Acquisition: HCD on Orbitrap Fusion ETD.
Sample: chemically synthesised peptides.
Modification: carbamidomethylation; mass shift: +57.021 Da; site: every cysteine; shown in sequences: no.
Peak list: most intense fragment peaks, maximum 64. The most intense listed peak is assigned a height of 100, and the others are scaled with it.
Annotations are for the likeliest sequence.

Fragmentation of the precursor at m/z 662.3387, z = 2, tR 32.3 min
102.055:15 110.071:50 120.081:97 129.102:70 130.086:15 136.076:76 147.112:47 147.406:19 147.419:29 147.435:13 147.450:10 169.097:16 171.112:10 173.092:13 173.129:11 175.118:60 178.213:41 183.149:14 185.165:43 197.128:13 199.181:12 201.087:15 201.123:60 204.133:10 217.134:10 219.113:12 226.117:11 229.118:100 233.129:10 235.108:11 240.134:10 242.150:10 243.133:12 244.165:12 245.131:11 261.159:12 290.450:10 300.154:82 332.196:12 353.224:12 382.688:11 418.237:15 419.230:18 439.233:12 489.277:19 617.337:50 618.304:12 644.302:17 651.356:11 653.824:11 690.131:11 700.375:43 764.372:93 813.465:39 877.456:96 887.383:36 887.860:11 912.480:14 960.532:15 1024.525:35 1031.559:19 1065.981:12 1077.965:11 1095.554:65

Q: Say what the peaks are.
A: y1 +R at 175.118; y4 +SGV at 418.237; y5 +A at 489.277; y6 +Q at 617.337; y7 +M[Oxidation] at 764.372; y7 2+ at 382.688; y8 +L at 877.456; y8 2+ at 439.233; y9 +F at 1024.525; y10 +A at 1095.554; b2 +VE at 229.118; b3 +A at 300.154; y7-CH4SO at 700.375; y8-CH4SO at 813.465; y9-CH4SO at 960.532; y10-CH4SO at 1031.559; a2 at 201.123; precursor-NH3 2+ at 653.824; EA-CO internal at 173.092; EA internal at 201.087; AF internal at 219.113; FL internal at 261.159; AFL internal at 332.196; imm E at 102.055; imm F at 120.081

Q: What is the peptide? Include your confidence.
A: VEAFLM[Oxidation]QASGVR
Estimated confidence: confident

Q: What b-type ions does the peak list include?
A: b2 and b3.

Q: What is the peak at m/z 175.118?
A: m/z 175.118 is due to y1, that is, the last residue (R), charge 1+.